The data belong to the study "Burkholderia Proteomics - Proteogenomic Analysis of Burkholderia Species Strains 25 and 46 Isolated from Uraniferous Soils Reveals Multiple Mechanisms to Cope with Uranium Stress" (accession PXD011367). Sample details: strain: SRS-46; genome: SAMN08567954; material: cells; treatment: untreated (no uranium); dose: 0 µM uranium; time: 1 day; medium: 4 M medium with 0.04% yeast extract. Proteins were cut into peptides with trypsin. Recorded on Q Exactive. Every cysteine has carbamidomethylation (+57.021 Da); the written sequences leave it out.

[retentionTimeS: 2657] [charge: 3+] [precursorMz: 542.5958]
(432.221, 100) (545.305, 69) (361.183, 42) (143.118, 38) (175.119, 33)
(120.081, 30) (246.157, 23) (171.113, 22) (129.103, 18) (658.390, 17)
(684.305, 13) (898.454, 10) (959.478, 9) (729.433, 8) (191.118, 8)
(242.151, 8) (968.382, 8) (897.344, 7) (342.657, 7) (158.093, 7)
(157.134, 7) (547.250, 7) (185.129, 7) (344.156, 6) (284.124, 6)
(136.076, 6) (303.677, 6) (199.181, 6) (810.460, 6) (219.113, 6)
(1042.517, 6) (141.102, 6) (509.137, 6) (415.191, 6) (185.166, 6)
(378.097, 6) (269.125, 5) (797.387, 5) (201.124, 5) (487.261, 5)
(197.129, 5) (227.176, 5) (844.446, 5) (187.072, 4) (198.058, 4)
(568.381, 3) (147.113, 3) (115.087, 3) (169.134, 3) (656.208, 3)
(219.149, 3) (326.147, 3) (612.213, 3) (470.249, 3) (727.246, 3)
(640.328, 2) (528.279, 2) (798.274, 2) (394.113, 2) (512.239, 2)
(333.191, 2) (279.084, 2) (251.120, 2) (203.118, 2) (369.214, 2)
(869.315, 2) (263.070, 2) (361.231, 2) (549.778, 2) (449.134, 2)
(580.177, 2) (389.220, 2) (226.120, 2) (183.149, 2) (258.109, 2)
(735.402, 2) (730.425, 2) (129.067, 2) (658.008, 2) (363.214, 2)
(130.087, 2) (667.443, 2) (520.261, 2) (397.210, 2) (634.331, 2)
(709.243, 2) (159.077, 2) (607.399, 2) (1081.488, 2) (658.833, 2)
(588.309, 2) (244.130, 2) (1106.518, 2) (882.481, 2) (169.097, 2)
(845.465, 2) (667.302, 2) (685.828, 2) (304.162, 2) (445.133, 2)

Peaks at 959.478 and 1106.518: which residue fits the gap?
The gap equals 147.040 and corresponds to methionine (M) with oxidation, which has a residue mass of 147.035.

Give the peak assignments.
* 432.221 = y4
* 545.305 = y5
* 361.183 = y3
* 143.118 = a2
* 175.119 = y1
* 120.081 = immonium F
* 171.113 = b2
* 658.390 = y6
* 684.305 = y12-NH3 2+
* 959.478 = y9
* 729.433 = y7
* 191.118 = internal AF-CO
* 242.151 = b3
* 968.382 = b9
* 897.344 = b8
* 158.093 = y1-NH3
* 157.134 = internal AL-CO
* 185.129 = internal AL
* 344.156 = y3-NH3
* 199.181 = internal LL-CO
* 219.113 = internal AF
* 1042.517 = y10-CH4SO
* 509.137 = internal MM(+15.99)DD
* 415.191 = y4-NH3
* 378.097 = internal M(+15.99)DD
* 227.176 = internal LL
* 844.446 = y8
* 187.072 = internal DA
* 528.279 = y5-NH3
* 394.113 = internal MM(+15.99)D
* 279.084 = internal MM(+15.99)
* 263.070 = internal M(+15.99)D
* 449.134 = internal M(+15.99)DDA
* 389.220 = b4
* 258.109 = internal AGE
* 129.067 = internal AG
* 520.261 = b5
* 159.077 = internal DA-CO
* 1106.518 = y10
* 667.302 = b6
* 304.162 = y2

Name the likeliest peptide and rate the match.
AVAFMM(+15.99)DDALLAGER (98%)

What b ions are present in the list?
b2, b3, b4, b5, b6, b8 and b9.